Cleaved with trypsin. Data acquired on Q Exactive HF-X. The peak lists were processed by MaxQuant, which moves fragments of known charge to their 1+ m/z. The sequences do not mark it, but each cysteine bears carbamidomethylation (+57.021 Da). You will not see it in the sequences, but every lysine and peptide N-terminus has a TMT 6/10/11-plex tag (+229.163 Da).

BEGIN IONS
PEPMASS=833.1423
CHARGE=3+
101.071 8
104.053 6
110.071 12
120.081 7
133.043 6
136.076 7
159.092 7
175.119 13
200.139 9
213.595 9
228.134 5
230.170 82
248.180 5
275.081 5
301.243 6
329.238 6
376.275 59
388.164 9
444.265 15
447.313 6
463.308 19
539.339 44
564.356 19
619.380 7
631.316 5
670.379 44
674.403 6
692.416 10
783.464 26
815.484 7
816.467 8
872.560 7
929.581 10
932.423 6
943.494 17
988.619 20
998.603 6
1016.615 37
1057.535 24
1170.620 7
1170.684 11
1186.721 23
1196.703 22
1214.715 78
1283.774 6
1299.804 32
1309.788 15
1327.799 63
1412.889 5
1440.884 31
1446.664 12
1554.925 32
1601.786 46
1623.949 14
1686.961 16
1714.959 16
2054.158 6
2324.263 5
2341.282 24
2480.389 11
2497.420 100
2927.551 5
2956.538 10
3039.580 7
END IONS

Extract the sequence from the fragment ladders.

The precursor sits at m/z 833.1423 with charge 3+, so the neutral mass is 2496.405 Da.

y series, C-terminal residue first, counted from water plus a proton (19.018):
y1 376.275: +357.257 = K(+229.16)
y2 539.339: +163.064 = Y
y3 670.379: +131.040 = M
y4 783.464: +113.085 = L/I
y5 943.494: +160.030 = C(+57.02)
y6 1057.535: +114.041 = N
y7 1170.620: +113.085 = L/I
y? 2054.158: +883.538 = a stretch that the mass alone does not identify
Spacing between the final y ion and MH+: 443.25 = a gap, perhaps D + V, after taking off the terminal +229.16

Beginning at a proton (1.007), read the b ions from the N-terminus:
b1 329.238: +328.231 = V with the terminal +229.16
b2 444.265: +115.027 = D
b4 872.560: +428.295 = a gap, perhaps A + K(+229.16)
b5 929.581: +57.021 = G
b6 1016.615: +87.034 = S
b8 1214.715: +198.100 = a gap, perhaps P + T
b9 1327.799: +113.084 = L/I
b10 1440.884: +113.085 = L/I
b11 1554.925: +114.041 = N
b12 1714.959: +160.034 = C(+57.02)

From these steps alone: VD<428.295>GS<198.100>LLNCLMYK. L stands for leucine or isoleucine, which have the same mass.

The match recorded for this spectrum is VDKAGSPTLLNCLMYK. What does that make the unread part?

428.295: K[TMT6plex]A, 428.295 by calculation
198.100: PT, 198.100 by calculation
The whole peptide comes to 2496.405 Da, against 2496.405 measured.

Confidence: 99%
Fragment ions: 104.053 = imm(M), 133.043 = imm(C(cam)), 136.076 = imm(Y), 200.139 = int. LN-CO, 228.134 = int. LN, 230.170 = intact tag, 275.081 = int. NC, 301.243 = a1, 329.238 = b1, 376.275 = y1, 388.164 = int. LNC, 444.265 = b2, 539.339 = y2, 670.379 = y3, 783.464 = y4, 872.560 = b4, 929.581 = b5, 943.494 = y5, 988.619 = a6, 998.603 = b6-H2O, 1016.615 = b6, 1057.535 = y6, 1170.620 = y7, 1186.721 = a8, 1196.703 = b8-H2O, 1214.715 = b8, 1299.804 = a9, 1309.788 = b9-H2O, 1327.799 = b9, 1412.889 = a10, 1440.884 = b10, 1554.925 = b11, 1686.961 = a12, 1714.959 = b12, 2054.158 = y14, 2497.420 = prec